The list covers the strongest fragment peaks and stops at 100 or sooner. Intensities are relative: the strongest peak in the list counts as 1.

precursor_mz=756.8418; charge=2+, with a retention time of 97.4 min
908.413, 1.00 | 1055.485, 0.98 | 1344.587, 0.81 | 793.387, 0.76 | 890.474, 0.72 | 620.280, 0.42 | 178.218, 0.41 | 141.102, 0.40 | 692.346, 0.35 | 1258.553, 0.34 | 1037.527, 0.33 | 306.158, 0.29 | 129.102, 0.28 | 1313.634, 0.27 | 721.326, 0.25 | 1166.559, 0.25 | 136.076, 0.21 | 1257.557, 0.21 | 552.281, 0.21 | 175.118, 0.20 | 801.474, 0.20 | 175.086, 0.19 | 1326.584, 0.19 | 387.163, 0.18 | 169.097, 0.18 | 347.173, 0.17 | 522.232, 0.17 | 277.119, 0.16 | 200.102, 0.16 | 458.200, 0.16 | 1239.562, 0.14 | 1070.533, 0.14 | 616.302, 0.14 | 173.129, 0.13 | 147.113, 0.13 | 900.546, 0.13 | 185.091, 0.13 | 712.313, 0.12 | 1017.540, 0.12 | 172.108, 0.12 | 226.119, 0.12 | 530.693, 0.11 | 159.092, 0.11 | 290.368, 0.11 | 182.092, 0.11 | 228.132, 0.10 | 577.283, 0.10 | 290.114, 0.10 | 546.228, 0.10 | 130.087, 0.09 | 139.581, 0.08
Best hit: APSW[Oxidation]FDTGLSEMR [0.90]
Calculated monoisotopic mass: 1511.6715 Da
Explained intensity: 56%
Backbone bonds with an ion: 10 of 12
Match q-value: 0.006
Observed mass: 1511.669 Da
Order taken from the database: G8-L9, S10-E11
Ion assignments:
| m/z | ion |
|---|---|
| 908.413 | y8 |
| 1055.485 | y9 |
| 1344.587 | y11 |
| 793.387 | y7 |
| 620.280 | y10-18(2+) |
| 141.102 | a2 |
| 692.346 | y6 |
| 306.158 | y2 |
| 721.326 | y12(2+) |
| 1257.557 | y10 |
| 175.118 | y1 |
| 1326.584 | y11-18 |
| 387.163 | internal-PSW[Oxidation] |
| 169.097 | b2 |
| 522.232 | y4 |
| 458.200 | b4 |
| 1239.562 | y10-18 |
| 185.091 | internal-PS |
| 712.313 | y12-18(2+) |
| 159.092 | imm. W |
| 228.132 | a3 |
| 290.114 | internal-SW[Oxidation] |

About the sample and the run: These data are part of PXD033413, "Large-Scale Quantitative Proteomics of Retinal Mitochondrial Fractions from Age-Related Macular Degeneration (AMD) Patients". Organism of origin: Homo sapiens. Sample details: material: retinal pigment epithelium, organelle-enriched fraction; clinical group: no AMD (Minnesota Grading System stage 1). Digestion enzyme: trypsin. Data acquired on Orbitrap Fusion Lumos.